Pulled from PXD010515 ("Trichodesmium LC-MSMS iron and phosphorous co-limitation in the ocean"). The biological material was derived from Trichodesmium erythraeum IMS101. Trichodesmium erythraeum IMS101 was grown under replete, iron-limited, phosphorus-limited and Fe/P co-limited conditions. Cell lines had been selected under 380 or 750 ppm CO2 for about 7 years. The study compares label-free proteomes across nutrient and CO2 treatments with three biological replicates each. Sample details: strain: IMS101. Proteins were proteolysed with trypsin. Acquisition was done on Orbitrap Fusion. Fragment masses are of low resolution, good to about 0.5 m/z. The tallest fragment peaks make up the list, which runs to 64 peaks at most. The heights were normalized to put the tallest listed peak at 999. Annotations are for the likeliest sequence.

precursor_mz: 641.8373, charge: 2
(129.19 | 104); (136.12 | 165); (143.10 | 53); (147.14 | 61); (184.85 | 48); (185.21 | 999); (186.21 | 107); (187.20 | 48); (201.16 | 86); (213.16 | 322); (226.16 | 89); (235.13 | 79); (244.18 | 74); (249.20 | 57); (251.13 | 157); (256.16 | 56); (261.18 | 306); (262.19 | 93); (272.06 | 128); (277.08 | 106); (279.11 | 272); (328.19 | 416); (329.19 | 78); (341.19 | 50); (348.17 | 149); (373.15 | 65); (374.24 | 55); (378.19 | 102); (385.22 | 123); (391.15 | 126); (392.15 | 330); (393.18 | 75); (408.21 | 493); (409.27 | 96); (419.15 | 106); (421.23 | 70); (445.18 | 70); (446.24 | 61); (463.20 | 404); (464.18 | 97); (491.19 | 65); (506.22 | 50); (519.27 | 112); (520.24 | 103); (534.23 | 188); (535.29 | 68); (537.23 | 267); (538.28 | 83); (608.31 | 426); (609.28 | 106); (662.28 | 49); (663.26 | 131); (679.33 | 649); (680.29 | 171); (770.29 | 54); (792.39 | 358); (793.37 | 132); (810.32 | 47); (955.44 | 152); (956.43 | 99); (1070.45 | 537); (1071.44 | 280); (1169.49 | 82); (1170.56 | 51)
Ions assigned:
- 129.19: y1-H2O
- 136.12: imm. Y
- 147.14: y1
- 185.21: a2
- 213.16: b2
- 244.18: y2-NH3
- 261.18: y2
- 328.19: b3
- 391.15: y3-NH3
- 408.21: y3
- 409.27: y3+i
- 463.20: a4
- 491.19: b4
- 519.27: y4-H2O
- 537.23: y4
- 538.28: y4+i
- 608.31: y5
- 609.28: y5+i
- 662.28: y6-NH3
- 679.33: y6
- 680.29: y6+i
- 792.39: y7
- 793.37: y7+i
- 955.44: y8
- 956.43: y8+i
- 1070.45: y9
- 1071.44: y9+i
- 1169.49: y10
- 1170.56: y10+i
Candidates:
1) IVDYLAAEFNK, probability 0.99
PTMs: none
Formula: C60H91N13O18
Precursor mass error: -0.4 ppm
Bond coverage: 10 of 10
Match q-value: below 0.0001
Protein match: Chaperone protein DnaK (dnaK, Q116E2)
Position in protein: 230-240
Organism: Trichodesmium erythraeum
Order taken from the database: none